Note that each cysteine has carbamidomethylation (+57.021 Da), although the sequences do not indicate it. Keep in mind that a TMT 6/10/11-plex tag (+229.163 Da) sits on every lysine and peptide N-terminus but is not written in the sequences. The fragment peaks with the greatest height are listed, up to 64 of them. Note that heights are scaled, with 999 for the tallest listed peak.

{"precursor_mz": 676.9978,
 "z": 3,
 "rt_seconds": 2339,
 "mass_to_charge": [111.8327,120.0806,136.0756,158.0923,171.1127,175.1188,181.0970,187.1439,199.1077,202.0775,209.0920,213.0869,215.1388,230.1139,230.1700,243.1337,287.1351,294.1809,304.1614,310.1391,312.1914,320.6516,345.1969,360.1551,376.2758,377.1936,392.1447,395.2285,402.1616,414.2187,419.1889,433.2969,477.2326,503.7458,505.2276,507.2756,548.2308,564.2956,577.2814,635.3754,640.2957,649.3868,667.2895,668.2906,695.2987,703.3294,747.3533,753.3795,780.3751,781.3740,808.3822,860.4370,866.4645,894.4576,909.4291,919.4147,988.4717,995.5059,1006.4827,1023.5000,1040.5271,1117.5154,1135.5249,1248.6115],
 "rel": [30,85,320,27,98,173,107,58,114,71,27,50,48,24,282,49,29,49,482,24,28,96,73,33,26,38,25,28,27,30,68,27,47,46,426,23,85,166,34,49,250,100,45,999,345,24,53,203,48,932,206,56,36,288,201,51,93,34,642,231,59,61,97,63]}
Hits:
#1 DCYIIEPTIFEDER (99%)
Mods: only the fixed ones
Chemical formula: C87[13C]4H138N19[15N]O30S
Calculated mass: 2027.9713 Da
Matched intensity: 86%
Bonds covered: 13 of 13
Precursor neutral mass: 2027.972 Da
Order not fixed by the main ion series: none
Explained peaks: 175.12: y1; 304.16: y2; 419.19: y3; 548.23: y4; 695.30: y5; 808.38: y6; 909.43: y7; 1006.48: y8; 503.75: y8++; 1135.52: y9; 1248.61: y10; 345.20: b1; 505.23: b2; 668.29: b3; 781.37: b4; 894.46: b5; 1023.50: b6; 158.09: y1-NH3; 287.14: y2-NH3; 402.16: y3-NH3; 988.47: y8-H2O; 1117.52: y9-H2O; 477.23: a2; 640.30: a3; 753.38: a4; 866.46: a5; 995.51: a6; 171.11: internal PT-CO; 181.10: internal PT-H2O; 187.14: internal TI-CO; 199.11: internal PT; 215.14: internal TI; 243.13: internal IE; 294.18: internal PTI-H2O; 312.19: internal PTI; 392.14: internal FED; 703.33: internal PTIFED; 120.08: Imm-F; 136.08: Imm-Y; 230.17: tag ion

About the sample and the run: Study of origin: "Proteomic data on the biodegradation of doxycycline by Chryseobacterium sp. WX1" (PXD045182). The sample derives from Chryseobacterium sp. P567. The sample: strain: WX1; material: cells; time: 24 h; medium: doxycycline degradation medium. Protein digestion was performed with trypsin. Instrument = Orbitrap Exploris 480; fragmentation = HCD.